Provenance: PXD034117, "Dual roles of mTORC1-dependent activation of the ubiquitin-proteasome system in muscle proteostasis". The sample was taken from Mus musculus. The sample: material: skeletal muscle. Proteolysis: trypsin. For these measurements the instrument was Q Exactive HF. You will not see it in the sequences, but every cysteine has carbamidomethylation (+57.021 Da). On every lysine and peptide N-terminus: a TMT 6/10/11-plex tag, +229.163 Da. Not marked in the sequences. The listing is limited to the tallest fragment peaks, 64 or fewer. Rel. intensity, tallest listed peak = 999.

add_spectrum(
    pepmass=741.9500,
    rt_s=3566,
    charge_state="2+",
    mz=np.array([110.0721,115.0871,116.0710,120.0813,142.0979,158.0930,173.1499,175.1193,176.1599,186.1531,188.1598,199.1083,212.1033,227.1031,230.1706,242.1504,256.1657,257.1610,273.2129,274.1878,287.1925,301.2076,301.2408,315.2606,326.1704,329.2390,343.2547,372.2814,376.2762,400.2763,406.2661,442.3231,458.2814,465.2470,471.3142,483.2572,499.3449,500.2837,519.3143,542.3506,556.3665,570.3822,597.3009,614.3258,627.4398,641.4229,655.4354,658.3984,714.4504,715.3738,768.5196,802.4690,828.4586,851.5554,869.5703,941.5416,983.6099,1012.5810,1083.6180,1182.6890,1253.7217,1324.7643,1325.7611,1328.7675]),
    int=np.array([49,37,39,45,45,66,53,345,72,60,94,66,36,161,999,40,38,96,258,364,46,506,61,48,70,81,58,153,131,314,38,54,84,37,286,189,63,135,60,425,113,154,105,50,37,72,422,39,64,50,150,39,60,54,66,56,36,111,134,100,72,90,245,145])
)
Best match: AVAALLTNPEVR (confidence 0.99)
Modifications: only the fixed ones
Calculated mass: 1481.8769 Da
Error: +5.8 ppm
Explained intensity: 72%
Cleavages seen: 10 of 11
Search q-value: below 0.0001
Taxon: Mus musculus
Order not fixed by the main ion series: P9-E10
Annotated peaks:
- y1-NH3, 158.09
- y1, 175.12
- PE-CO internal, 199.11
- NP internal, 212.10
- PE internal, 227.10
- cleaved tag, 230.17
- VAA internal, 242.15
- AAL internal, 256.17
- y2-NH3, 257.16
- a1, 273.21
- y2, 274.19
- b1, 301.21
- PEV internal, 326.17
- a2, 372.28
- b2, 400.28
- b3, 471.31
- y4-NH3, 483.26
- y4, 500.28
- b4, 542.35
- y5-NH3, 597.30
- y5, 614.33
- a5, 627.44
- b5, 655.44
- y6, 715.37
- b6, 768.52
- y7, 828.46
- b7-H2O, 851.56
- b7, 869.57
- y8, 941.54
- b8, 983.61
- y9, 1012.58
- y10, 1083.62
- y11, 1182.69